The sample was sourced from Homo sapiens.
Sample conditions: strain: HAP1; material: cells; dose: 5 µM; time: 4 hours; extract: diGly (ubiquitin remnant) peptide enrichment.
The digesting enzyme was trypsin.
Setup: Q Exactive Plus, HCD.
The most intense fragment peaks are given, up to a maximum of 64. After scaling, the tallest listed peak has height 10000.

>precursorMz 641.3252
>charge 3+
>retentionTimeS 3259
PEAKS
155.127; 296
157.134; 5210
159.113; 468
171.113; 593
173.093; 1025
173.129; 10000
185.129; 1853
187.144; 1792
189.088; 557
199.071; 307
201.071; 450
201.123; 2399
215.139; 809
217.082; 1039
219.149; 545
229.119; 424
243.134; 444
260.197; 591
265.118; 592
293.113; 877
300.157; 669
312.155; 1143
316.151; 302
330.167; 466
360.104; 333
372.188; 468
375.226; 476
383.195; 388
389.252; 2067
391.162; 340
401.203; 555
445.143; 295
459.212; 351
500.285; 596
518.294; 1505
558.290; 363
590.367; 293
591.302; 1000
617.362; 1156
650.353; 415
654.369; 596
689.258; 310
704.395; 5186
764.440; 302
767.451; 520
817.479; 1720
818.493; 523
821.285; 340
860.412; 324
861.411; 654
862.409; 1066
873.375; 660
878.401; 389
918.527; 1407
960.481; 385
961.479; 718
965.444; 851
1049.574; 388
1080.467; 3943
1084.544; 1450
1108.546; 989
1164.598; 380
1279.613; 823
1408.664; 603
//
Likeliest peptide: ALDTLEDDMTISVEK[+114.0429]K (good) or ALDTLEDDMTISVEKK[+114.0429] (speculative)
Modifications: a diglycine remnant of ubiquitin on K15
Molecular formula: C80H136N20O32S
Calculated monoisotopic mass: 1920.9350 Da
Error: +9.7 ppm
Bonds covered: 13 of 15
Measured neutral mass: 1920.954 Da
Order taken from the database: A1-L2, K15-K16
Identified fragments for the first candidate: 157.134 a2+; 185.129 b2+; 300.157 b3+; 312.155 internal-LDT-H2O; 316.151 internal-SVE; 330.167 internal-LDT; 360.104 internal-EDD; 383.195 b4-H2O+; 389.252 y2+; 401.203 b4+; 459.212 internal-DTLE; 500.285 y3-H2O+; 518.294 y3+; 558.290 internal-SVEK[+114.0429]; 617.362 y4+; 704.395 y5+; 817.479 y6+; 860.412 y14-H2O++; 918.527 y7+; 961.479 precursor++; 1049.574 y8+; 1164.598 y9+; 1279.613 y10+; 1408.664 y11+